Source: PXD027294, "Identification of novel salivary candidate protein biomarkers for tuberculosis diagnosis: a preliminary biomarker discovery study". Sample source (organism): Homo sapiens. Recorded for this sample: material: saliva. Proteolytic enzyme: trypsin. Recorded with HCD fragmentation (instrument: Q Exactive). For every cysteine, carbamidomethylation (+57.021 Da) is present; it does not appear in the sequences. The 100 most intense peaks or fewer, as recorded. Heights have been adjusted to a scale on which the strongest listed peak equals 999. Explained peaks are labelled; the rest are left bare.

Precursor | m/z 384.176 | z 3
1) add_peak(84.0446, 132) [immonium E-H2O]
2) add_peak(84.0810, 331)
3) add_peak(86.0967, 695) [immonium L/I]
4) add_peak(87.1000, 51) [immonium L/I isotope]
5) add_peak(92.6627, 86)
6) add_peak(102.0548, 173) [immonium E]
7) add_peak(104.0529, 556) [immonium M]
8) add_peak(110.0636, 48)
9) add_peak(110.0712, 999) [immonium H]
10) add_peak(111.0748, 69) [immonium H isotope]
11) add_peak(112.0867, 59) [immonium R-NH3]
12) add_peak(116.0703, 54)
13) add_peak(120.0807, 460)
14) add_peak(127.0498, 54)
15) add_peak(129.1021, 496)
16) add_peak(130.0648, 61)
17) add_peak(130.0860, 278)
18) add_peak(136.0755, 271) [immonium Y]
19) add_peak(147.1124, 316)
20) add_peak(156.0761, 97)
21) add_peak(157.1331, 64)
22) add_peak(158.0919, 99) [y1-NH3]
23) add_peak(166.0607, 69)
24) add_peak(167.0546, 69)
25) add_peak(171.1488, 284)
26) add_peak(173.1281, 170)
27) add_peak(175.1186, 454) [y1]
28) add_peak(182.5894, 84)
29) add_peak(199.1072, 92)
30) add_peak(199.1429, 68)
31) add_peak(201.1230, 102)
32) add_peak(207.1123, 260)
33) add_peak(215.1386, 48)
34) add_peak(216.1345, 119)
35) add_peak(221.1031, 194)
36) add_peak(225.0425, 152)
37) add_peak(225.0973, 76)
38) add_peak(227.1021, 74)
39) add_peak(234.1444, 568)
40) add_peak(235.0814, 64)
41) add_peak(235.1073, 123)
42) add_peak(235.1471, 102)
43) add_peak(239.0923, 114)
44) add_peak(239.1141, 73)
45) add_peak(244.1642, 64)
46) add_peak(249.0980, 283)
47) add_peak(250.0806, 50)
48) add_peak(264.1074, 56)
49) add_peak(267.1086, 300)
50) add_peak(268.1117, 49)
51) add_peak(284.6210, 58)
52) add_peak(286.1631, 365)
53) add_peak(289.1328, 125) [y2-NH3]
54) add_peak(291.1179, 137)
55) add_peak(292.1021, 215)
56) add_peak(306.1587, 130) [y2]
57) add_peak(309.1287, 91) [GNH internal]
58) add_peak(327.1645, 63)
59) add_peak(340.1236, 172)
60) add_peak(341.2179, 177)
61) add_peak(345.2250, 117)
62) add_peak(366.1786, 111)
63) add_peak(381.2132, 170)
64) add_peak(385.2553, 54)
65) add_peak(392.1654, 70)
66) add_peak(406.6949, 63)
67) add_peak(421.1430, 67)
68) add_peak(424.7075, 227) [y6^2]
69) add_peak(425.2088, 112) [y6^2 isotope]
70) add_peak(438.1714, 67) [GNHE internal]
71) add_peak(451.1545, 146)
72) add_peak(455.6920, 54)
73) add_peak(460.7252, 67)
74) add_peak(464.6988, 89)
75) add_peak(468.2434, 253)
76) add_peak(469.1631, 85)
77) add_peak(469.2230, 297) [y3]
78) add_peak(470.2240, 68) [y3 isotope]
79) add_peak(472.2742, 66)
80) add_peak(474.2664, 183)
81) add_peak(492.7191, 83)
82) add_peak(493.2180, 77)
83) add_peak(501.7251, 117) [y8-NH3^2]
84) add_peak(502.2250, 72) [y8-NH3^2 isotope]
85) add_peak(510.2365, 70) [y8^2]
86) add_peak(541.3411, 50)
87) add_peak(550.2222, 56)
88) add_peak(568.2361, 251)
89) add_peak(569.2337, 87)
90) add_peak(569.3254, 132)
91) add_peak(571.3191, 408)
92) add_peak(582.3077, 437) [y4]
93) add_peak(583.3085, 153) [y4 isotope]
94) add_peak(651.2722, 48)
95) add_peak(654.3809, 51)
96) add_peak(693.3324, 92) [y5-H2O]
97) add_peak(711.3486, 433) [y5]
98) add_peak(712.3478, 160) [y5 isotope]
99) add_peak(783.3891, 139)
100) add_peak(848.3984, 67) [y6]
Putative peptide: MGNHELYMR, near certain, 99%
Chemical formula: C48H75N15O14S2
Calculated mass: 1149.5059 Da
Cleavages seen: 7 of 8
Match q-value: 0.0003
Precursor neutral mass: 1149.506 Da
Termini: one end was not made by the enzyme
Order not shown by the fragments: G2-N3